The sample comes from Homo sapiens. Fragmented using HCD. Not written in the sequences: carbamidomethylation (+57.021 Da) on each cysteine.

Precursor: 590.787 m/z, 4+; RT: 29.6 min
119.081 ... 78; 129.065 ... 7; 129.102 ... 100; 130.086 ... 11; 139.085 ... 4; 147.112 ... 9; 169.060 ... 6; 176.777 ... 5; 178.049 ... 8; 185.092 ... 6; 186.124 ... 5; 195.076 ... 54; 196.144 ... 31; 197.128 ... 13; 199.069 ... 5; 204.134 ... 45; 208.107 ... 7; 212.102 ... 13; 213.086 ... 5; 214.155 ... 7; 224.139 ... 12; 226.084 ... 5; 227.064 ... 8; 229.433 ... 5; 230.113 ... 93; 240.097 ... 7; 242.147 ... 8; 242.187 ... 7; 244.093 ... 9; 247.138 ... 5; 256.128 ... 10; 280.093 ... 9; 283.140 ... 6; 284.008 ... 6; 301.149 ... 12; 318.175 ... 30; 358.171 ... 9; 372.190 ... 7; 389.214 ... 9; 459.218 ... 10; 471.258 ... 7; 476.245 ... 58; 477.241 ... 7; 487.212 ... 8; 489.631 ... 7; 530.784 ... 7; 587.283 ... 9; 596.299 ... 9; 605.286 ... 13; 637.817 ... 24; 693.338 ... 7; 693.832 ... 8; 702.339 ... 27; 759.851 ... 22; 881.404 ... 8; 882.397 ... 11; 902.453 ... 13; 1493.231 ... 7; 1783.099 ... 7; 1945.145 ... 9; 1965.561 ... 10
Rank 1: TQQLKNEDETDRPSLESANGK - 0.99
PTMs: none; Molecular formula: C95H158N30O40; Calculated monoisotopic mass: 2359.1252 Da; Share of listed intensity explained: 60%; Bonds covered: 13 of 20; From protein: ADP-ribosylation factor-like protein 13B (ARL13B, Q3SXY8); Position in protein: 325-345; Protein's organism: Homo sapiens; Residues whose order the peaks leave open: T1-Q2, K5-E7, T10-R12, P13-L15
Peak annotations:
119.081 ... 78 "unassigned"; 129.065 ... 7 "unassigned"; 129.102 ... 100 "y(1)-H2O+"; 130.086 ... 11 "y(1)-NH3+"; 139.085 ... 4 "unassigned"; 147.112 ... 9 "y(1)+"; 169.060 ... 6 "unassigned"; 176.777 ... 5 "unassigned"; 178.049 ... 8 "unassigned"; 185.092 ... 6 "internal-PS"; 186.124 ... 5 "y(2)-H2O+"; 195.076 ... 54 "unassigned"; 196.144 ... 31 "unassigned"; 197.128 ... 13 "unassigned"; 199.069 ... 5 "unassigned"; 204.134 ... 45 "y(2)+"; 208.107 ... 7 "unassigned"; 212.102 ... 13 "b(2)-H2O+"; 213.086 ... 5 "b(2)-NH3+"; 214.155 ... 7 "internal-QL-CO"; 224.139 ... 12 "unassigned"; 226.084 ... 5 "unassigned"; 227.064 ... 8 "unassigned"; 229.433 ... 5 "unassigned"; 230.113 ... 93 "b(2)+"; 240.097 ... 7 "unassigned"; 242.147 ... 8 "internal-QL"; 242.187 ... 7 "internal-LK"; 244.093 ... 9 "internal-NE"; 247.138 ... 5 "unassigned"; 256.128 ... 10 "unassigned"; 280.093 ... 9 "unassigned"; 283.140 ... 6 "unassigned"; 284.008 ... 6 "unassigned"; 301.149 ... 12 "y(3)-NH3+"; 318.175 ... 30 "y(3)+"; 358.171 ... 9 "b(3)+"; 372.190 ... 7 "y(4)-NH3+"; 389.214 ... 9 "y(4)+"; 459.218 ... 10 "y(5)-NH3+"; 471.258 ... 7 "b(4)+"; 476.245 ... 58 "y(5)+"; 477.241 ... 7 "unassigned"; 487.212 ... 8 "internal-KNED"; 489.631 ... 7 "unassigned"; 530.784 ... 7 "unassigned"; 587.283 ... 9 "unassigned"; 596.299 ... 9 "unassigned"; 605.286 ... 13 "y(6)+"; 637.817 ... 24 "y(12)++"; 693.338 ... 7 "y(13)-H2O++"; 693.832 ... 8 "y(13)-NH3++"; 702.339 ... 27 "y(13)++"; 759.851 ... 22 "y(14)++"; 881.404 ... 8 "unassigned"; 882.397 ... 11 "unassigned"; 902.453 ... 13 "y(9)+"; 1493.231 ... 7 "unassigned"; 1783.099 ... 7 "unassigned"; 1945.145 ... 9 "unassigned"; 1965.561 ... 10 "unassigned"